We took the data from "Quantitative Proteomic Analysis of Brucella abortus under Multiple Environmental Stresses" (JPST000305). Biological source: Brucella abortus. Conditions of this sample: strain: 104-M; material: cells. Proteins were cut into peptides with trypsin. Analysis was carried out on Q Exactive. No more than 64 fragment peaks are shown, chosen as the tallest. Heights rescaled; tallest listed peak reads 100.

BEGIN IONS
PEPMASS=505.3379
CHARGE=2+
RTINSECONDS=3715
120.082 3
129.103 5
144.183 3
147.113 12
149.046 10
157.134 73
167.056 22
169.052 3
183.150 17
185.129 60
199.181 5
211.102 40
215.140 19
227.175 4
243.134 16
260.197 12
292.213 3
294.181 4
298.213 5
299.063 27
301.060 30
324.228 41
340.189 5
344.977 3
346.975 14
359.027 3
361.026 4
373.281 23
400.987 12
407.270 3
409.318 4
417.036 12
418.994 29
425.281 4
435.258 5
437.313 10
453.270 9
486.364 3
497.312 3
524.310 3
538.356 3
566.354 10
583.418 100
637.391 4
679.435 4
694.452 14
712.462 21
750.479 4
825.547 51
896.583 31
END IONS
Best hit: LALEPILLK 99%
PTMs: none
Precursor mass error: +2.9 ppm
Cleavages seen: 8 of 8
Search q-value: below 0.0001
Protein's organism: Brucella abortus
Observed mass: 1008.661 Da
Order taken from the database: none
Matched peaks: y1-H2O 129.103; y1 147.113; a2 157.134; b2 185.129; int(IL-CO) 199.181; int(LE-CO) 215.140; int(IL) 227.175; int(LE) 243.134; y2 260.197; y5++ 292.213; b3 298.213; int(PIL) 324.228; int(LEP) 340.189; y3 373.281; int(PILL) 437.313; int(LEPI) 453.270; y4 486.364; b5 524.310; y5 583.418; b6 637.391; y6-H2O 694.452; y6 712.462; b7 750.479; y7 825.547; y8 896.583